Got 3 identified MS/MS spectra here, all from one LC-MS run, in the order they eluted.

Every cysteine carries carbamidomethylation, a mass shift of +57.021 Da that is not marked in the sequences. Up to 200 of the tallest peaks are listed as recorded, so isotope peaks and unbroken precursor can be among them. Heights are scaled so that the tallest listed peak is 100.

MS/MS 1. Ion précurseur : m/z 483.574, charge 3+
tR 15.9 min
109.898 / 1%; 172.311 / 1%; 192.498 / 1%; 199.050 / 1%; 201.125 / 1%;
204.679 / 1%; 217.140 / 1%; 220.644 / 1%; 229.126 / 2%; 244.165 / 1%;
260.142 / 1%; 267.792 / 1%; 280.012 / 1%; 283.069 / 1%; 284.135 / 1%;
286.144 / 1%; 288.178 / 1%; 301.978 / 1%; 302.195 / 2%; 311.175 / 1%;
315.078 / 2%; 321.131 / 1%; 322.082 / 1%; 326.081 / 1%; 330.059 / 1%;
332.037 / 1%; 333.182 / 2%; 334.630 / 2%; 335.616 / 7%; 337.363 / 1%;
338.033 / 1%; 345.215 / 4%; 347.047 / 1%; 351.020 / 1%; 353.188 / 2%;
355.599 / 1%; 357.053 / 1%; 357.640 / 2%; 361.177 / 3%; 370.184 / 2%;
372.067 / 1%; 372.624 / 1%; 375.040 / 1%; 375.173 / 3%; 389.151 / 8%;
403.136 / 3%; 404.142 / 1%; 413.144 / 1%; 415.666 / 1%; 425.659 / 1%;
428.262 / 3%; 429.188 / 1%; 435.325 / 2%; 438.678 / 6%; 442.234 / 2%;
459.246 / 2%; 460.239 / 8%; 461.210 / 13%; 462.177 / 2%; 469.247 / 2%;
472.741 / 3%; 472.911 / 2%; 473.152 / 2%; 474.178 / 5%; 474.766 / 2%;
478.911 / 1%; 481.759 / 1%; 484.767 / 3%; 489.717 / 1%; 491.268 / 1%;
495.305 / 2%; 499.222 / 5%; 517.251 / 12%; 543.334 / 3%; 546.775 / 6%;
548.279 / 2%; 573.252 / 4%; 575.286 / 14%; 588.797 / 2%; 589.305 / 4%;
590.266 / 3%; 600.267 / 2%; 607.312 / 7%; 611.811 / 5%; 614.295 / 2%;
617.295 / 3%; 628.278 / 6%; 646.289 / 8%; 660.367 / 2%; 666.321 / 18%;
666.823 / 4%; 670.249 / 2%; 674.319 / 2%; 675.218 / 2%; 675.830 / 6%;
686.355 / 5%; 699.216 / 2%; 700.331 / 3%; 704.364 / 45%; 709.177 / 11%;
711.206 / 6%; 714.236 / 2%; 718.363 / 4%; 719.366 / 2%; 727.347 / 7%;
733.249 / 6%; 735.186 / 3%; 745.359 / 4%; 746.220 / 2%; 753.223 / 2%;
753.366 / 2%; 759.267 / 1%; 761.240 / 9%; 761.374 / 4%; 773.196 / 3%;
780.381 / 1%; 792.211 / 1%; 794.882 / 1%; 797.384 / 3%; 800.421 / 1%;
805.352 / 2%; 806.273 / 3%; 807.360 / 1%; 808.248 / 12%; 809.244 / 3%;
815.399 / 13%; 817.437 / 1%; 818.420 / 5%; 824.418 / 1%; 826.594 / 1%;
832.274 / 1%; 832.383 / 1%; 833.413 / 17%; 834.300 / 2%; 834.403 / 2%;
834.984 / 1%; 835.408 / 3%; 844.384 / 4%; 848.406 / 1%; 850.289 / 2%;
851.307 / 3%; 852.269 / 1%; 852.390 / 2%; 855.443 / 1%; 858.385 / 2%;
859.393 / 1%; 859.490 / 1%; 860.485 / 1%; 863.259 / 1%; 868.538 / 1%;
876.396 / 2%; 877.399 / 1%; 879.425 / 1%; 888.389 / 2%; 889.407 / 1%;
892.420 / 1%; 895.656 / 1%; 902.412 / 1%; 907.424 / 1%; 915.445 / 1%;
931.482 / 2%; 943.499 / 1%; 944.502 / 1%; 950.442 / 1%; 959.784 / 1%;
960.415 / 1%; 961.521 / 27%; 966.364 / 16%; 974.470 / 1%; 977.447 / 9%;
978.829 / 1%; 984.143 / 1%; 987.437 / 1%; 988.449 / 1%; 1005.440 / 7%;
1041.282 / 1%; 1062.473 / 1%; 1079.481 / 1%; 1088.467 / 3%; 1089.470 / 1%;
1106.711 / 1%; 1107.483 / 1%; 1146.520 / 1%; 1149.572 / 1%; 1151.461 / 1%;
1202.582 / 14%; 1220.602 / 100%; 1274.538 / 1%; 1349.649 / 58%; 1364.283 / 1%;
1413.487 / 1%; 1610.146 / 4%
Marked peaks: 244.165 -> y2, 345.215 -> y3, 460.239 -> y4, 607.312 -> y5, 704.364 -> y6, 833.413 -> y7, 546.775 -> y9^2, 1149.572 -> y10, 575.286 -> y10^2, 1220.602 -> y11, 1349.649 -> y12, 745.359 -> b7, 442.234 -> y4-18, 589.305 -> y5-18, 686.355 -> y6-18, 815.399 -> y7-18, 943.499 -> y8-18, 472.741 -> y8-17^2, 1202.582 -> y11-18, 666.321 -> y12-18^2, 727.347 -> b7-18, 201.125 -> a2, 260.142 -> internal MK, 389.151 -> internal EAGM, 666.823 -> y12-18^2 iso1, 944.502 -> y8-18 iso1
First choice: VEAGMKEPFDTPK
Match confidence: very strong
Modifications: none | Share of listed intensity explained: 47% | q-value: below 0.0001 | Observed mass: 1447.700 Da

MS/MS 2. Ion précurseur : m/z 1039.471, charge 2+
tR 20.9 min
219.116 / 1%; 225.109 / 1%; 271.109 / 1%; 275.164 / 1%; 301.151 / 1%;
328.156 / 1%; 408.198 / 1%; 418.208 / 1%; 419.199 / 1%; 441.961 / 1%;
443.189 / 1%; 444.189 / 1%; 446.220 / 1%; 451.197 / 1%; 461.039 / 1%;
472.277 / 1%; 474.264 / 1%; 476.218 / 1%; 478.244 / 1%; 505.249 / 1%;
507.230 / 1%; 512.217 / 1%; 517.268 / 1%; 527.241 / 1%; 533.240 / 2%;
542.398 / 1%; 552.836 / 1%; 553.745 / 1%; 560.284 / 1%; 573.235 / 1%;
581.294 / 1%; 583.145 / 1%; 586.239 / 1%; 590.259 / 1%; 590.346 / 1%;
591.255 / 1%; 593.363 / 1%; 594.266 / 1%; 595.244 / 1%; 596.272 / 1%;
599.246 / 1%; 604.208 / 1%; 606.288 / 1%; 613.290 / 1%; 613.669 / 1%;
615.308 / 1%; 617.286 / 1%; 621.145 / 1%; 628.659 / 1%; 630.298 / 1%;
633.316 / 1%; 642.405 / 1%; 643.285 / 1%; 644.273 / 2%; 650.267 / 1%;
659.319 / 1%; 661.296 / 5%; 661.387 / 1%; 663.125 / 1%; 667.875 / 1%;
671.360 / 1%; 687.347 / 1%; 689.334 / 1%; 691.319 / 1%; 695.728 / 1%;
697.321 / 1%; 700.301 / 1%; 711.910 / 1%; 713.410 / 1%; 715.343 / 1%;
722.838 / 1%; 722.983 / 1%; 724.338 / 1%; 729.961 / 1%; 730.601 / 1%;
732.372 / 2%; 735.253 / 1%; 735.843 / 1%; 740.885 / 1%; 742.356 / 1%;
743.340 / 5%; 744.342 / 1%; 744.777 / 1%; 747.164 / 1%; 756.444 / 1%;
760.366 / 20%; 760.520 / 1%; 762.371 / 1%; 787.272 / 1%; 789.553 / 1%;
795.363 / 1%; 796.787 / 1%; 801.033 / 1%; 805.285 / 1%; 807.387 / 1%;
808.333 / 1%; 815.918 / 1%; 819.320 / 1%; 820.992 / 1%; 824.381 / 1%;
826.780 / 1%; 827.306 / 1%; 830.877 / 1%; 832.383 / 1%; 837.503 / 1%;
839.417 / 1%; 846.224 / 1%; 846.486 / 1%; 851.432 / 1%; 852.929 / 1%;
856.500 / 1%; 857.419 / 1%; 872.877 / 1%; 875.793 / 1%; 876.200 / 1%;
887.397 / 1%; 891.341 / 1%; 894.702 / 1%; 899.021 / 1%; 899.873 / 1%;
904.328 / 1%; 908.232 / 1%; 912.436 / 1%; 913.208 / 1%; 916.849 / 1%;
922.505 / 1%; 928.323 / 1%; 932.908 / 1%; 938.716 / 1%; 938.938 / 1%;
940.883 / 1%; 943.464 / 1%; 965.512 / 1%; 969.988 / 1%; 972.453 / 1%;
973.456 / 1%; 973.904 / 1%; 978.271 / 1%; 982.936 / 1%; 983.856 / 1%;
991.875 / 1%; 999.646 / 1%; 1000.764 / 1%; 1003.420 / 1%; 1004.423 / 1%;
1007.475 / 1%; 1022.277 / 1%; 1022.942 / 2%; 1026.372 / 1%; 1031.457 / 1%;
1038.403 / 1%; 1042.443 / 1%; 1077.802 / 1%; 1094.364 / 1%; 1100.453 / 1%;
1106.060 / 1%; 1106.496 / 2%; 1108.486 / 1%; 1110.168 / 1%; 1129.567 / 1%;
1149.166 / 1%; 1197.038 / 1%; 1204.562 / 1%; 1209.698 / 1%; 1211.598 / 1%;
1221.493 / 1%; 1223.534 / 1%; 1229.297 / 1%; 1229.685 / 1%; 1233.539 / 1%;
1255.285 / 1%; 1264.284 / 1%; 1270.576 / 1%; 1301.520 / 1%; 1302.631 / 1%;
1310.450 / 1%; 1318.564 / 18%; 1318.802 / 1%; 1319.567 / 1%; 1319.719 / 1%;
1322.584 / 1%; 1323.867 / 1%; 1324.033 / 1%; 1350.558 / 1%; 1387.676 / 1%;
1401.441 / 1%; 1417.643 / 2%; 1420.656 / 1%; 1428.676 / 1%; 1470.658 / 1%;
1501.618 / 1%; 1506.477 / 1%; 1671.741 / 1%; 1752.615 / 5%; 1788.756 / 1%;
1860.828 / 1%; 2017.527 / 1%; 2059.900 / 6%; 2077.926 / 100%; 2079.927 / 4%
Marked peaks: 478.244 -> y4, 1106.496 -> y10, 553.745 -> y10^2, 1221.493 -> y11, 1318.564 -> y12, 1417.643 -> y13, 1788.756 -> y17, 219.116 -> b2, 419.199 -> b4, 533.240 -> b5, 590.259 -> b6, 661.296 -> b7, 760.366 -> b8, 857.419 -> b9, 972.453 -> b10, 1270.576 -> b13, 1671.741 -> b17, 1301.520 -> y12-17, 1470.658 -> y14-18, 735.843 -> y14-18^2, 573.235 -> b6-17, 643.285 -> b7-18, 644.273 -> b7-17, 742.356 -> b8-18, 743.340 -> b8-17, 839.417 -> b9-18, 732.372 -> a8, 2077.926 -> precursor, 744.342 -> b8-17 iso1, 973.456 -> b10 iso1, 1319.567 -> y12 iso1
First choice: AFAENGAVPDPNSTDNAEMK
Match confidence: strong
Modifications: none | Share of listed intensity explained: 68% | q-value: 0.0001 | Observed mass: 2076.927 Da

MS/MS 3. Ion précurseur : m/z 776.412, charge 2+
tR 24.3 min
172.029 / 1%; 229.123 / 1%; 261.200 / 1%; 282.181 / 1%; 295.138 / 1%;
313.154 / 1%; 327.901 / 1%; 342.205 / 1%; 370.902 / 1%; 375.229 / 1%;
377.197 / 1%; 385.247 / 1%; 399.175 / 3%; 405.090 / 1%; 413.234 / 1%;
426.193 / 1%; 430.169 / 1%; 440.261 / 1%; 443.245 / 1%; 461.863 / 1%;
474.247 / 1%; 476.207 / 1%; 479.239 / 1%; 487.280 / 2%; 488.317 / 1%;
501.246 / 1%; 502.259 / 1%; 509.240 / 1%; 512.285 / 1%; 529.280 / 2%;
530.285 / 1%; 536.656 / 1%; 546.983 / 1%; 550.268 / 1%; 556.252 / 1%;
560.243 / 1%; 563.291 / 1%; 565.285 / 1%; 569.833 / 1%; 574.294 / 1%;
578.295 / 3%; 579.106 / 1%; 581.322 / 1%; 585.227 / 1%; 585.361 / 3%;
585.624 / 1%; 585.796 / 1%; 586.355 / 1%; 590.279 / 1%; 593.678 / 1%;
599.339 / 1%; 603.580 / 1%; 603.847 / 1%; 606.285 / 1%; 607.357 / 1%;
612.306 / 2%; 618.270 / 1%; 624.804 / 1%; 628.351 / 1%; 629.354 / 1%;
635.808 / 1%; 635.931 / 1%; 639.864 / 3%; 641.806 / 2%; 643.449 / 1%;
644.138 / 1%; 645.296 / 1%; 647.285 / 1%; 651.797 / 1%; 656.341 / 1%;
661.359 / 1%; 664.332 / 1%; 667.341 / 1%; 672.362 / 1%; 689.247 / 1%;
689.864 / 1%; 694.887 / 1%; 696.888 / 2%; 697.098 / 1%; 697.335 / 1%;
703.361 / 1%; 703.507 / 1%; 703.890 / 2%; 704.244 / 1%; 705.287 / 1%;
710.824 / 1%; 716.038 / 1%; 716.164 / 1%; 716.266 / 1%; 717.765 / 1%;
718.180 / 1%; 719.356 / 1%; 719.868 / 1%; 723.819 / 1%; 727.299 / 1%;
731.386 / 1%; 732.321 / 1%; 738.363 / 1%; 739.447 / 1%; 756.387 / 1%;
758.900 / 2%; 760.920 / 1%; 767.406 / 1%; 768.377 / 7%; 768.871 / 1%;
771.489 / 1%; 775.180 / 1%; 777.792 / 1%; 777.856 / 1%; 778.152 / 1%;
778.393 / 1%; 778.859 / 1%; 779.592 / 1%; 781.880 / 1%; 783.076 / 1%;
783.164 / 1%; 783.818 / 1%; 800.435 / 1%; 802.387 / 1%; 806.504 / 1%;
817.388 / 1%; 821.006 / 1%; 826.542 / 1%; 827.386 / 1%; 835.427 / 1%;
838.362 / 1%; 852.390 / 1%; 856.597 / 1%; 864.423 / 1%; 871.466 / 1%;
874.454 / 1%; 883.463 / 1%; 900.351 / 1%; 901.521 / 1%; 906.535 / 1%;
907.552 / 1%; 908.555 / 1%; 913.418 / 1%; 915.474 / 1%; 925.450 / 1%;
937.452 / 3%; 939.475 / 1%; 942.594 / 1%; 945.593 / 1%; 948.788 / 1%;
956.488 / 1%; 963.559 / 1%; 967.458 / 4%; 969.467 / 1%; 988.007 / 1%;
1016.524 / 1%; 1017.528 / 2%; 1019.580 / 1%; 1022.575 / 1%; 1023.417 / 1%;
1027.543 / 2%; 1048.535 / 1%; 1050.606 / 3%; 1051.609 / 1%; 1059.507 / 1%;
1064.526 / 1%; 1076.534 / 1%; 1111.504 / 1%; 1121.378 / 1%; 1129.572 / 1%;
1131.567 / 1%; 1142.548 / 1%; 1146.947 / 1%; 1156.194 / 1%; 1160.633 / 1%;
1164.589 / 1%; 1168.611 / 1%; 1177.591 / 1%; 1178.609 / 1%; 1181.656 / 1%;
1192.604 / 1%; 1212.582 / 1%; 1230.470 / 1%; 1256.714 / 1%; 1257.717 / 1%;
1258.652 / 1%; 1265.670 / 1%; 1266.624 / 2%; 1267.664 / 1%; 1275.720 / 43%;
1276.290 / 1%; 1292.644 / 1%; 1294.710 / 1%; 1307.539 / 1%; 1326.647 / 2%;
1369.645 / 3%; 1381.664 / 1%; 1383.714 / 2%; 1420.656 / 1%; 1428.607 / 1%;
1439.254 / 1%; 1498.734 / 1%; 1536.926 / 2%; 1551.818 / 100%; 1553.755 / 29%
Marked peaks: 375.229 -> y3, 488.317 -> y4, 585.361 -> y5, 385.247 -> y7^2, 906.535 -> y8, 963.559 -> y9, 1050.606 -> y10, 1275.720 -> y12, 967.458 -> b9, 1064.526 -> b10, 1177.591 -> b11, 1292.644 -> b12, 703.361 -> b13^2, 1160.633 -> y11-18, 581.322 -> y11-17^2, 939.475 -> a9, 767.406 -> precursor-18^2, 1551.818 -> precursor, 282.181 -> internal AIP, 342.205 -> internal IDL, 1051.609 -> y10 iso1
First choice: FEPQSGHAIPIDLK
Match confidence: strong
Modifications: none | Share of listed intensity explained: 48% | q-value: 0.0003 | Observed mass: 1550.809 Da

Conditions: Taxon: Phytophthora nicotianae. Sample details: material: zoospore flagella membrane fraction; time: zoospore stage; medium: V8 liquid medium, then 2% water agar for 7 days, zoospores released in water; extract: membrane-enriched (Mem-PER), SDS-PAGE gel band in-gel tryptic digest. For digestion, trypsin was used. Instrument of acquisition: timsTOF Pro.